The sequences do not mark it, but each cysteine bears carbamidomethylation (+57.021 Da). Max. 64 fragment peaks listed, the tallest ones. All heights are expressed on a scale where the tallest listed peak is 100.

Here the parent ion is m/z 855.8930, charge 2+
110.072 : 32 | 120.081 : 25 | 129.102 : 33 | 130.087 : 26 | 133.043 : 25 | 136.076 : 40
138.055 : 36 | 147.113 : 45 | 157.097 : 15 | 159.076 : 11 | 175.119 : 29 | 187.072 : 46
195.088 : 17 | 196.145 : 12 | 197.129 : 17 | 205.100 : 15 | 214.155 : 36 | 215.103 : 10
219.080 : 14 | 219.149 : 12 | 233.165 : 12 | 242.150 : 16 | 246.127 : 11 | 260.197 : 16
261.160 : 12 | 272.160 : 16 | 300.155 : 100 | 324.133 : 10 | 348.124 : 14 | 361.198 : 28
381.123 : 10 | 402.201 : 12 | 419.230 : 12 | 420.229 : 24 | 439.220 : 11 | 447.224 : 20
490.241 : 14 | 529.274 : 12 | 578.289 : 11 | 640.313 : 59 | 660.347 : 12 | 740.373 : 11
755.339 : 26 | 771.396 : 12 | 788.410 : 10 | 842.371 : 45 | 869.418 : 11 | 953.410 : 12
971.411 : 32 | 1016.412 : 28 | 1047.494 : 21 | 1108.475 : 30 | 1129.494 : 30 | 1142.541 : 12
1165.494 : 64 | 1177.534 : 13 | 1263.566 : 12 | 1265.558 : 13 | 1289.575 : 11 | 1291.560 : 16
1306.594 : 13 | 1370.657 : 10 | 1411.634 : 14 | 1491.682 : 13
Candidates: {"GEIFVGHESN(deam)GYCIK": "99%"}
Precursor error: -0.3 ppm | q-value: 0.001 | Precursor neutral mass: 1709.771 Da
Peak identities:
110.072 : 32 Imm-H | 120.081 : 25 Imm-F | 129.102 : 33 y1-H2O | 130.087 : 26 y1-NH3 | 133.043 : 25 Imm-C(cam) | 136.076 : 40 Imm-Y
138.055 : 36 unknown | 147.113 : 45 y1 | 157.097 : 15 internal-VG | 159.076 : 11 a2 | 175.119 : 29 unknown | 187.072 : 46 b2
195.088 : 17 internal-GH | 196.145 : 12 unknown | 197.129 : 17 unknown | 205.100 : 15 unknown | 214.155 : 36 unknown | 215.103 : 10 unknown
219.080 : 14 unknown | 219.149 : 12 unknown | 233.165 : 12 internal-IF-CO | 242.150 : 16 unknown | 246.127 : 11 unknown | 260.197 : 16 y2
261.160 : 12 internal-IF | 272.160 : 16 a3 | 300.155 : 100 b3 | 324.133 : 10 internal-GHE | 348.124 : 14 unknown | 361.198 : 28 unknown
381.123 : 10 internal-GYC | 402.201 : 12 unknown | 419.230 : 12 a4 | 420.229 : 24 y3 | 439.220 : 11 unknown | 447.224 : 20 b4
490.241 : 14 unknown | 529.274 : 12 unknown | 578.289 : 11 unknown | 640.313 : 59 y5 | 660.347 : 12 unknown | 740.373 : 11 b7
755.339 : 26 y6 | 771.396 : 12 unknown | 788.410 : 10 unknown | 842.371 : 45 y7 | 869.418 : 11 b8 | 953.410 : 12 y8-H2O
971.411 : 32 y8 | 1016.412 : 28 unknown | 1047.494 : 21 unknown | 1108.475 : 30 y9 | 1129.494 : 30 unknown | 1142.541 : 12 unknown
1165.494 : 64 y10 | 1177.534 : 13 unknown | 1263.566 : 12 a12 | 1265.558 : 13 unknown | 1289.575 : 11 unknown | 1291.560 : 16 b12
1306.594 : 13 unknown | 1370.657 : 10 unknown | 1411.634 : 14 y12 | 1491.682 : 13 unknown

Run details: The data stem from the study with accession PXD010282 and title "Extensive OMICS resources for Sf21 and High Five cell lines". The study's record names Spodoptera frugiperda and Trichoplusia ni. Sample details: strain: Sf21; material: cells; extract: tryptic peptides, high pH reversed-phase prefractionated; method: MaxQuant Andromeda peak list, HCD FTMS. The protease used was trypsin. Multiply charged fragments may be listed at their singly charged m/z, since the data were charge-deconvoluted.